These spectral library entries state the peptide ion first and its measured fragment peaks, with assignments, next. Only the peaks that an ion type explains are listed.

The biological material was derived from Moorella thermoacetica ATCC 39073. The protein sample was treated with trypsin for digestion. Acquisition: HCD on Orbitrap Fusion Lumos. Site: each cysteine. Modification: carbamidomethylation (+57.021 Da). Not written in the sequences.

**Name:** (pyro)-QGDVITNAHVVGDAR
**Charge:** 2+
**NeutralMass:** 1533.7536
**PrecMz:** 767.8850
        mz     Height        Ion
   175.119        506         y1
   246.156        999         y2
   355.163        733         a4
   383.159        408         b4
   418.206        245         y4
   496.240        261         b5
   517.274        286         y5
   616.349        226         y6
   753.400        354         y7
   782.370        243         b8
   824.436        278         y8
   919.437        268         b9
   938.480        366         y9
  1039.528        761        y10
Match probability: 0.99

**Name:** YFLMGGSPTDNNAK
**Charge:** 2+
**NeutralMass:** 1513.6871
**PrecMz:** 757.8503
        mz     Height        Ion
   120.081        120 immonium F
   129.102         44     y1-H2O
   136.076        293 immonium Y
   147.113         28         y1
   217.137        105 int(LM-CO)
   218.150         31         y2
   233.165         49 int(FL-CO)
   245.130         28    int(LM)
   261.161         63    int(FL)
   283.144        930         a2
   311.139        999         b2
   332.193         66         y3
   424.224        285         b3
   428.179         30  int(PTDN)
   429.212         41     y4-NH3
   446.237        265         y4
   542.218         27 int(PTDNN)
   544.238         44     y5-NH3
   561.263        223         y5
   613.257         34 int(PTDNNA)
   662.312         48         y6
   741.354         52     y7-H2O
   742.334         91     y7-NH3
   846.393        114         y8
   903.414        156         y9
   942.424         84    y10-H2O
   960.440        745        y10
  1073.469         63    y11-H2O
  1091.478        494        y11
  1204.564        211        y12
Match probability: 0.99

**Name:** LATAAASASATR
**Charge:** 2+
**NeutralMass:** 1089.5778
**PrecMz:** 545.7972
        mz     Height        Ion
   157.134        314         a2
   175.119        676         y1
   185.129        305         b2
   286.177        213         b3
   505.277        220         y5
   592.305        690         y6
   663.343        879         y7
   734.380        999         y8
   805.417        535         y9
   906.466        540        y10
Match probability: 0.99

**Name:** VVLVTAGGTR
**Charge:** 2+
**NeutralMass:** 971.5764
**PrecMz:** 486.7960
        mz     Height        Ion
   171.149        552         a2
   175.119         87         y1
   185.165        155 int(VL-CO)
   199.144        454         b2
   201.123         36    int(VT)
   213.160         81    int(VL)
   312.229        193         b3
   373.180         43     y4-NH3
   390.210        134         y4
   461.247        166         y5
   562.295        762         y6
   661.363        542         y7
   774.447        999         y8
   873.516         66         y9
Match probability: 0.99